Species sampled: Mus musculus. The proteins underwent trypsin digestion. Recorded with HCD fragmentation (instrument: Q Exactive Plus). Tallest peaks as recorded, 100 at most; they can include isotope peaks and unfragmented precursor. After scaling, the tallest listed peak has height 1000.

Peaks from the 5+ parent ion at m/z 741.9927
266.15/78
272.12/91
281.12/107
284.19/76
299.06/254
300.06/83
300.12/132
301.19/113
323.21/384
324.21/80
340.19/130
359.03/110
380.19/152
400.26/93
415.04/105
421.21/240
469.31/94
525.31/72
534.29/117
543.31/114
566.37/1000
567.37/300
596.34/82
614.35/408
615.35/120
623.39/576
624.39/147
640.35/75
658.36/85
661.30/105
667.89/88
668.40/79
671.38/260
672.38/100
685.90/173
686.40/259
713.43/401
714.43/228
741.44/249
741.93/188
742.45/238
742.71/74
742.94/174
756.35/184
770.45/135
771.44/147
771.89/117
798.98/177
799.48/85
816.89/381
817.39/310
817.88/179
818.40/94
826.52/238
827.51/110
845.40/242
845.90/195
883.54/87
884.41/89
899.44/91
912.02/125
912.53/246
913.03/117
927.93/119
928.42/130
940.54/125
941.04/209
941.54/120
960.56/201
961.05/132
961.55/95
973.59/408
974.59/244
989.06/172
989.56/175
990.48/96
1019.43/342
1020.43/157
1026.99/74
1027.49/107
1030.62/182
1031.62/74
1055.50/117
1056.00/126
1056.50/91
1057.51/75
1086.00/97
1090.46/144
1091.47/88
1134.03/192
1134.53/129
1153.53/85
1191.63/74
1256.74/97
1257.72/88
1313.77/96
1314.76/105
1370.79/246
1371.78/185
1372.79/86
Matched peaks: 469.31 (y4), 566.37 (y5 +P), 713.43 (y6 +F), 826.52 (y7 +I), 973.59 (y8 +F), 1256.74 (y11 +PSV), 1313.77 (y12 +G), 1370.79 (y13 +G), 685.90 (y13(2+)), 798.98 (y15(2+) +LL), 940.54 (y17(2+) +PE[+57.0215]), 989.06 (y18(2+) +P), 543.31 (b5), 614.35 (b6 +A), 816.89 (b15(2+)), 1055.50 (b19(2+)), 596.34 (b6-H2O), 323.21 (internal PPK), 400.26 (internal KTVA), 661.30 (internal PSTC[+57.0215]SK), 324.21 (internal PPK iso1), 567.37 (y5 iso1), 615.35 (b6 iso1), 686.40 (y13(2+) iso1), 799.48 (y15(2+) iso1), 817.39 (b15(2+) iso1), 817.88 (b15(2+) iso2), 827.51 (y7 iso1), 941.04 (y17(2+) iso1), 941.54 (y17(2+) iso2), 974.59 (y8 iso1), 989.56 (y18(2+) iso1), 1056.00 (b19(2+) iso1), 1056.50 (b19(2+) iso2), 1314.76 (y12 iso1)
Candidate sequences:
1. VDKTVAPSTC[+57.0215]SKPTC[+57.0215]PPPE[+57.0215]LLGGPSVFIFPPKPK [20%]
2. VDKTVAPSTC[+57.0215]SK[+57.0215]PTC[+57.0215]PPPELLGGPSVFIFPPKPK [5%]
Same sequence; the site is what is uncertain.